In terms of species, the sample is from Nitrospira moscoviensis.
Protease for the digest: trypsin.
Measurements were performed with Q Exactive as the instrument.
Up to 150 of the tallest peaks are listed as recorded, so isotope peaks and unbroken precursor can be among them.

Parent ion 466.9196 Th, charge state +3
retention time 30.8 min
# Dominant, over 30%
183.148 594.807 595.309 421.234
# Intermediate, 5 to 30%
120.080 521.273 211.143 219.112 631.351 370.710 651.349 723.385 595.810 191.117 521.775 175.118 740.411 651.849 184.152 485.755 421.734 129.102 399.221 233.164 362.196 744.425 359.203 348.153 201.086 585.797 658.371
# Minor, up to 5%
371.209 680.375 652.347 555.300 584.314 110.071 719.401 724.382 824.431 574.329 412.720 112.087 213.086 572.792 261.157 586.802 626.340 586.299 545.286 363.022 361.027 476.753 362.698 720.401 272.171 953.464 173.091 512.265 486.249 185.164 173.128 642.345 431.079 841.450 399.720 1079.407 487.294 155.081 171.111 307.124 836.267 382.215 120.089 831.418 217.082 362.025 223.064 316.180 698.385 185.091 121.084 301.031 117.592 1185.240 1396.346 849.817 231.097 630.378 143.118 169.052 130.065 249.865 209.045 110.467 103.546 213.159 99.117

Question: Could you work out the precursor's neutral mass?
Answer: 1397.737 Da [(m/z − 1.00728) × 3].

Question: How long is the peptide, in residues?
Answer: 13 residues.

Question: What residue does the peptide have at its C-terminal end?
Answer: Arginine (R)

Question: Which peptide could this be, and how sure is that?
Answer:
* PIFAETPAGRPSR: 99%

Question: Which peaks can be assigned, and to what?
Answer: 112.087 -> R-NH3 immonium, 120.080 -> F immonium, 121.084 -> F immonium M+1, 173.091 -> int(AE-CO), 175.118 -> y1, 183.148 -> a2, 184.152 -> a2 M+1, 185.091 -> int(PS), 191.117 -> int(FA-CO), 201.086 -> int(AE), 211.143 -> b2, 213.086 -> int(ET-H2O), 219.112 -> int(FA), 231.097 -> int(ET), 233.164 -> int(IF-CO), 261.157 -> int(IF), 348.153 -> int(FAE), 359.203 -> y3, 362.196 -> y7-NH3^2+, 362.698 -> y7-NH3^2+ M+1, 370.710 -> y7^2+, 371.209 -> y7^2+ M+1, 382.215 -> int(PAGR), 412.720 -> y8-NH3^2+, 421.234 -> y8^2+, 421.734 -> y8^2+ M+1, 476.753 -> y9-H2O^2+, 485.755 -> y9^2+, 512.265 -> b10-NH3^2+, 521.273 -> y10^2+, 521.775 -> y10^2+ M+1, 555.300 -> y5-NH3, 585.797 -> y11-H2O^2+, 586.299 -> y11-H2O^2+ M+1, 586.802 -> y11-H2O^2+ M+2, 594.807 -> y11^2+, 595.309 -> y11^2+ M+1, 595.810 -> y11^2+ M+2, 626.340 -> y6-NH3, 642.345 -> y12-H2O^2+, 651.349 -> y12^2+, 651.849 -> y12^2+ M+1, 652.347 -> y12^2+ M+2, 723.385 -> y7-NH3, 724.382 -> y7-NH3 M+1, 740.411 -> y7, 824.431 -> y8-NH3

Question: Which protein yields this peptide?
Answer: Bifunctional protein GlmU (glmU, A0A0K2GFU2), residues 101 to 113.